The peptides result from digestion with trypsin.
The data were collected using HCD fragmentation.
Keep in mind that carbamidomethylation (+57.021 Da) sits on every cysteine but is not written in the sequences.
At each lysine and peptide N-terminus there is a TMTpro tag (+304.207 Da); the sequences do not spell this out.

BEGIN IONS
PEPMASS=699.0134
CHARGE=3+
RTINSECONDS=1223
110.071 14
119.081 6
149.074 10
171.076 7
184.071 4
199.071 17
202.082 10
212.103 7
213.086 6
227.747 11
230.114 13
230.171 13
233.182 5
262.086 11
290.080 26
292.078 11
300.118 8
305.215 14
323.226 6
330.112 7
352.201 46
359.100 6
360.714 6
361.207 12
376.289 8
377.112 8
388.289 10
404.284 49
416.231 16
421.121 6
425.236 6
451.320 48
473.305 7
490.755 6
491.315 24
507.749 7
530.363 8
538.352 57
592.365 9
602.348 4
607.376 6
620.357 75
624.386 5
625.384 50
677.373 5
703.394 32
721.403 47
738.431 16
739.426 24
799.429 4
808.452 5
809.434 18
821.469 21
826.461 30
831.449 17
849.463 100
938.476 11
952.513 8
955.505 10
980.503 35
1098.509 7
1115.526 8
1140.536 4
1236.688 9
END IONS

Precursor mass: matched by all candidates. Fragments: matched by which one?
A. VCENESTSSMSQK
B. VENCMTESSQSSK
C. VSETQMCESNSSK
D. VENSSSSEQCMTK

Best fit: C
b and y ions with a match: 2 for A, 4 for B, 14 for C and 2 for D.

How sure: 0.99
What each peak is:
  451.32 y1
  538.35 y2
  625.38 y3
  739.43 y4
  826.46 y5
  955.51 y6
  1115.53 y7
  404.28 b1
  491.32 b2
  620.36 b3
  721.40 b4
  849.46 b5
  980.50 b6
  1140.54 b7
  607.38 y3-H2O
  808.45 y5-H2O
  809.43 y5-NH3
  938.48 y6-NH3
  1098.51 y7-NH3
  473.31 b2-H2O
  602.35 b3-H2O
  703.39 b4-H2O
  831.45 b5-H2O
  376.29 a1
  592.37 a3
  821.47 a5
  952.51 a6
  184.07 int SN-H2O
  202.08 int SN
  212.10 int TQ-H2O
  230.11 int TQ
  262.09 int CE-CO
  290.08 int CE
  292.08 int MC
  359.10 int CES-H2O
  377.11 int CES
  421.12 int MCE
  305.22 intact tag